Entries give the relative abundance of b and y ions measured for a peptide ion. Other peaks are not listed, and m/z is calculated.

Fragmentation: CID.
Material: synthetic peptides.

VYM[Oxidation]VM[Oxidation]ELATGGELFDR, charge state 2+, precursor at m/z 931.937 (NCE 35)
290.146, 6 = y2
410.174, 6 = b3
437.214, 16 = y3
483.238, 1 = y9^2
509.243, 3 = b4
539.780, 1 = y10^2
550.298, 34 = y4
604.301, 1 = y11^2
656.278, 9 = b5
677.819, 3 = y12^2
679.341, 19 = y5
727.353, 5 = y13^2
736.362, 29 = y6
785.321, 20 = b6
793.384, 91 = y7
800.871, 22 = y14^2
882.403, 7 = y15^2
894.432, 100 = y8
898.405, 52 = b7
965.469, 77 = y9
969.442, 44 = b8
1070.490, 38 = b9
1078.553, 24 = y10
1127.511, 9 = b10
1184.533, 10 = b11
1207.595, 21 = y11
1313.575, 21 = b12
1354.631, 20 = y12
1426.659, 15 = b13
1453.699, 14 = y13
1573.728, 16 = b14
1600.734, 3 = y14
1688.755, 8 = b15

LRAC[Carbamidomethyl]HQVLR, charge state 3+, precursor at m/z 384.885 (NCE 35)
135.600, 2 = b2^2
171.118, 2 = b3^2
175.119, 52 = y1
251.134, 5 = b4^2
258.169, 12 = y4^2
270.192, 15 = b2
288.203, 43 = y2
319.663, 77 = b5^2
326.698, 18 = y5^2
341.230, 20 = b3
387.271, 8 = y3
406.713, 5 = y6^2
433.227, 30 = b7^2
442.232, 15 = y7^2
489.769, 22 = b8^2
501.260, 32 = b4
515.330, 100 = y4
520.283, 18 = y8^2
638.319, 60 = b5
652.389, 2 = y5

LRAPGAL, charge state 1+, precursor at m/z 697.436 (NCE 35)
270.192, 5 = b2
341.230, 11 = b3
357.213, 22 = y4
428.250, 3 = y5
438.282, 1 = b4
495.304, 11 = b5
566.341, 32 = b6
584.352, 100 = y6

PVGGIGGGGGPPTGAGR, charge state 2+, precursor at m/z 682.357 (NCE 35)
197.128, 2 = b2
232.140, 3 = y2
254.150, 3 = b3
303.178, 1 = y3
311.171, 14 = b4
356.690, 1 = y8^2
360.199, 5 = y4
424.255, 15 = b5
442.223, 1 = y11^2
461.247, 3 = y5
470.733, 6 = y12^2
481.277, 6 = b6
527.275, 5 = y13^2
538.298, 3 = b7
555.786, 3 = y14^2
558.299, 5 = y6
584.297, 32 = y15^2
595.320, 3 = b8
633.831, 20 = y16^2
652.341, 6 = b9
655.352, 36 = y7
709.363, 6 = b10
712.374, 16 = y8
769.395, 18 = y9
806.416, 2 = b11
826.417, 18 = y10
883.438, 36 = y11
903.468, 2 = b12
940.460, 100 = y12
1004.516, 4 = b13
1053.544, 8 = y13
1061.537, 2 = b14
1110.565, 6 = y14
1132.575, 5 = b15
1167.587, 32 = y15
1189.596, 2 = b16
1266.655, 2 = y16